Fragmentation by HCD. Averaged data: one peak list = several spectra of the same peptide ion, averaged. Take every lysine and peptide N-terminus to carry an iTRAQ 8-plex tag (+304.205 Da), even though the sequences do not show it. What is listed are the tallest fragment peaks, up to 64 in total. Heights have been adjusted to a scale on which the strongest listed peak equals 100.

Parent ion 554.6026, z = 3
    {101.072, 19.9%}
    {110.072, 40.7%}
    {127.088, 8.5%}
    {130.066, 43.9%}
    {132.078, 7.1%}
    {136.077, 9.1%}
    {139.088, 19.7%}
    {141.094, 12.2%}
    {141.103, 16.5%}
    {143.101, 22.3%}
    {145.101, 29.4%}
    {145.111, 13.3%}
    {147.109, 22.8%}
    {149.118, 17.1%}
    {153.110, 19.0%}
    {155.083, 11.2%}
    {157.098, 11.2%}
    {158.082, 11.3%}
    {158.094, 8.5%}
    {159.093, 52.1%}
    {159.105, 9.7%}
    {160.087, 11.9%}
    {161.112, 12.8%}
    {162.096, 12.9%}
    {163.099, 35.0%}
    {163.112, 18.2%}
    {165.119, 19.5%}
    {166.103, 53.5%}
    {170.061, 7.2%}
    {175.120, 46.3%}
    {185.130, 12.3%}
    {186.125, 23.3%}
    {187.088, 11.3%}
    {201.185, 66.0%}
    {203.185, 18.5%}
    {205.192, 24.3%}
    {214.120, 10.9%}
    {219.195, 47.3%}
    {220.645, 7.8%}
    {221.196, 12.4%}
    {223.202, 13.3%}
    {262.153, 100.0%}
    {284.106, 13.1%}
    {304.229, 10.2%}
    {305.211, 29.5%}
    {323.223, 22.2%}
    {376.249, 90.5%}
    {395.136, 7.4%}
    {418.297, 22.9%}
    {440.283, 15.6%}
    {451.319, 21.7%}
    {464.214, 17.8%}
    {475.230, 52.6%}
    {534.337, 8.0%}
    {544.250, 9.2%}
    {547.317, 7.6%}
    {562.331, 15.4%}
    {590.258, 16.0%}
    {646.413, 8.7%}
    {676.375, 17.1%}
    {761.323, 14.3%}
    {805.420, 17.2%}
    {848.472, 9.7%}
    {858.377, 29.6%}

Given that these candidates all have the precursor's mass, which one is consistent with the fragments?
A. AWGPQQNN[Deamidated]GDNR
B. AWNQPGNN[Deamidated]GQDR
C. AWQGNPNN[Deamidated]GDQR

Best fit: B

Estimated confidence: very high, 99%
Fragment ions: 101.07 is imm(Q), 158.09 is y(1)-NH3, 159.09 is imm(W), 175.12 is y(1), 305.21 is intact tag, 376.25 is b(1), 475.23 is y(4), 534.34 is a(2), 562.33 is b(2), 590.26 is y(5), 676.38 is b(3), 761.32 is y(7), 858.38 is y(8)